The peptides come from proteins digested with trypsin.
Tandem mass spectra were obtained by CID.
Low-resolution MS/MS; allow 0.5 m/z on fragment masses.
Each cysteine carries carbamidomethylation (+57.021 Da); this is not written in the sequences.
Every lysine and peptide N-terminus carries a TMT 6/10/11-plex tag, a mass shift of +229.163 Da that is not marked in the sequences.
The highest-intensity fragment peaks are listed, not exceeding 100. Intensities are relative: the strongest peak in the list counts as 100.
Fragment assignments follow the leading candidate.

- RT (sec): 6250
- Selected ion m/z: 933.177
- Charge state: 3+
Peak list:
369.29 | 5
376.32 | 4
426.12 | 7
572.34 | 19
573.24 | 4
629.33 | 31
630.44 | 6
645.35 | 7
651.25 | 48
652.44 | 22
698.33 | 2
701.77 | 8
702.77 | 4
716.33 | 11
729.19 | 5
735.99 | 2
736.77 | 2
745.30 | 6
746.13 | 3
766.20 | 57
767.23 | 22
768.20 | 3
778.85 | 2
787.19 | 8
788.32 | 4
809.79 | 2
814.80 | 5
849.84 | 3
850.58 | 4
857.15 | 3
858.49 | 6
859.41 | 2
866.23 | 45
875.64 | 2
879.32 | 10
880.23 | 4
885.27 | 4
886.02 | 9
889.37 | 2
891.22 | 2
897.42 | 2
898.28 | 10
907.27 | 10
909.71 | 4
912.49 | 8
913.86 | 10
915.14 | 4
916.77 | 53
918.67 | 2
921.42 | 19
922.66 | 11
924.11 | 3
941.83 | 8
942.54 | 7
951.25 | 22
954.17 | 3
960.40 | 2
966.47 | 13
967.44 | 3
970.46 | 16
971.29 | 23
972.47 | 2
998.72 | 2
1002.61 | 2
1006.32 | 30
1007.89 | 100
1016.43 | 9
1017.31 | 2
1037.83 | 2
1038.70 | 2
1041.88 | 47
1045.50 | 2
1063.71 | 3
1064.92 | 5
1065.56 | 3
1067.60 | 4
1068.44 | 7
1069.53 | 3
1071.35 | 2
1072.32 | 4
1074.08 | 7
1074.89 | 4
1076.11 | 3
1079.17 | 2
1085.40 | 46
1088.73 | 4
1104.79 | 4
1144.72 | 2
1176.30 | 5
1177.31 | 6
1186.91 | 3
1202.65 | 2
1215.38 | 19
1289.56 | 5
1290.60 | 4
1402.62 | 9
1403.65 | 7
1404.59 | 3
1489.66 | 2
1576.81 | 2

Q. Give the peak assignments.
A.
mz,ion
426.12,y4
651.25,y6 +PQ
766.20,y7 +D
879.32,y8 +L
966.47,y9 +S
1067.60,y10 +T
698.33,y13^2+ +SQL
572.34,b3 +QTI
889.37,b6 +TES
1289.56,b10
1402.62,b11 +L
1489.66,b12 +S
866.23,b14^2+ +QL
916.77,b15^2+ +T
1016.43,b17^2+ +SL
1215.38,b21^2+
1045.50,b8-H2O
951.25,b16-H2O^2+
1007.89,b17-H2O^2+
573.24,b3 M+1
652.44,y6 M+1
767.23,y7 M+1
880.23,y8 M+1
967.44,y9 M+1
1403.65,b11 M+1

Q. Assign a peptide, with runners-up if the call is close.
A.
* QTITESSSLLLSQLTSLDPQGPPR - 99%

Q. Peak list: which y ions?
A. y4, y6, y7, y8, y9, y10 and y13.

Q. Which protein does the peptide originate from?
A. Integrator complex subunit 1 (Ints1, Q6P4S8), residues 822 to 845; number of other genes with the same peptide: 1.